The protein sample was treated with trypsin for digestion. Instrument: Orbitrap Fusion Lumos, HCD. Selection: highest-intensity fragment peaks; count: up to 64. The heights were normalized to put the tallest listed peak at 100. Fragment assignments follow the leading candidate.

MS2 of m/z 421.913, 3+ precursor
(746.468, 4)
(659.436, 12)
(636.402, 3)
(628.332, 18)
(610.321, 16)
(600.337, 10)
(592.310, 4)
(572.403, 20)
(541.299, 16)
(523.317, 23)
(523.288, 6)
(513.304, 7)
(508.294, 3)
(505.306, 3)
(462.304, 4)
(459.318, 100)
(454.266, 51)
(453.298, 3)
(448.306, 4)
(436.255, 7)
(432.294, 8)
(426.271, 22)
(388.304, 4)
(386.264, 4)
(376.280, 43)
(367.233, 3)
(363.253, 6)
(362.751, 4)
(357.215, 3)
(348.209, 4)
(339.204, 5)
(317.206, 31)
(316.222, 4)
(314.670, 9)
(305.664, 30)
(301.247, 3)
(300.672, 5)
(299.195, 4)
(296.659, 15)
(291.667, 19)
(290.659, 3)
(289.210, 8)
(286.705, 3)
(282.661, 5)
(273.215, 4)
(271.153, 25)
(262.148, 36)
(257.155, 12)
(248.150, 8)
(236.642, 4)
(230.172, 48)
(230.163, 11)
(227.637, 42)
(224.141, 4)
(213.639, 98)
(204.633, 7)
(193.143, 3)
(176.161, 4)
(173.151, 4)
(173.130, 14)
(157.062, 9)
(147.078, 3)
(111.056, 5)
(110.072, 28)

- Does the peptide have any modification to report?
  Yes, the peptide bears a TMT 6/10/11-plex tag on the N-terminus, oxidation on M6 and a TMT 6/10/11-plex tag on K7.

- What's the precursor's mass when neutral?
  From (m/z − 1.00728) × 3 we get 1262.717 Da.

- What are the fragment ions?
  Imm-H = 110.072; b2(2+) = 227.637; intact tag = 230.172; b3-H2O(2+) = 262.148; b3(2+) = 271.153; a1 = 289.210; b4-H2O(2+) = 305.664; b4(2+) = 314.670; b1 = 317.206; y1 = 376.280; a2 = 426.271; b2-H2O = 436.255; b2 = 454.266; y2-CH4SO = 459.318; y2-H2O = 505.306; a3 = 513.304; b3-H2O = 523.288; y2 = 523.317; b3 = 541.299; y3-CH4SO = 572.403; a4 = 600.337; b4-H2O = 610.321; b4 = 628.332; y3 = 636.402; y4-CH4SO = 659.436; y5-CH4SO = 746.468

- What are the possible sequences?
  [+229.1629]-SHSSIM[+15.9949]K[+229.1629]
Confidence: almost certain, 99%

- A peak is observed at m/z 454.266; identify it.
  The peak at m/z 454.266 comes from b2, that is, the first 2 residues (SH), charge 1+.

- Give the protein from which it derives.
  Chromosomal replication initiator DnaA domain protein (Dhaf_2996, B8FYU6), residues 287 to 293.

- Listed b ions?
  b1, b2, b3 and b4.

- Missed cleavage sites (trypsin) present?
  Missed cleavages: none.